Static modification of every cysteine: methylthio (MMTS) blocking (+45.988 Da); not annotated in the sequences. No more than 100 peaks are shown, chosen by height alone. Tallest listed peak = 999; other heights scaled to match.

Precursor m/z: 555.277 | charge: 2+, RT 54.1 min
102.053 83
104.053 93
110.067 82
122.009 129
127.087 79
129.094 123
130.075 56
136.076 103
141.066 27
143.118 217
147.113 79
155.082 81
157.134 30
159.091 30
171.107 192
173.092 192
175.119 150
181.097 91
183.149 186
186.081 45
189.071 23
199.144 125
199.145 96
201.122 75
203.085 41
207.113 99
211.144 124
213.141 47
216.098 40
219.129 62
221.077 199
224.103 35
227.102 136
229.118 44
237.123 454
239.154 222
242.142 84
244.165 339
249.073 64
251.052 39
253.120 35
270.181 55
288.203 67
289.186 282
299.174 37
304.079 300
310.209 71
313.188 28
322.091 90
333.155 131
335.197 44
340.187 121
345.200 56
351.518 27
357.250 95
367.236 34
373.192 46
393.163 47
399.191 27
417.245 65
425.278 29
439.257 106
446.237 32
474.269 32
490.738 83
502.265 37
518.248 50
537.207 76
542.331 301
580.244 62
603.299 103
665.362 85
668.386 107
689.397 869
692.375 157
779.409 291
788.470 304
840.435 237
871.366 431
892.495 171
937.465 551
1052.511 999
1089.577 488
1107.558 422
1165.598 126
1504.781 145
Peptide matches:
- ATCVFGQLPK - firm
Mods: only the fixed ones; Formula: C49H80N12O13S2; Calculated mass: 1108.5409 Da
Marked peaks:
689.397,y6
937.465,y8
244.165,y2
788.470,y7
542.331,y5
304.079,b3-H2O
173.092,b2
333.155,int FGQ
357.250,y3
322.091,b3
155.082,b2-H2O
147.113,y1
345.200,y6²⁺
299.174,int GQL
446.237,int FGQL

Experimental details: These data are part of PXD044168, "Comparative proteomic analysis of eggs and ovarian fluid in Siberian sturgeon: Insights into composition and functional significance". The sample was taken from Acipenser baerii. The protein sample was treated with trypsin for digestion. Acquisition instrument: Orbitrap Exploris 480.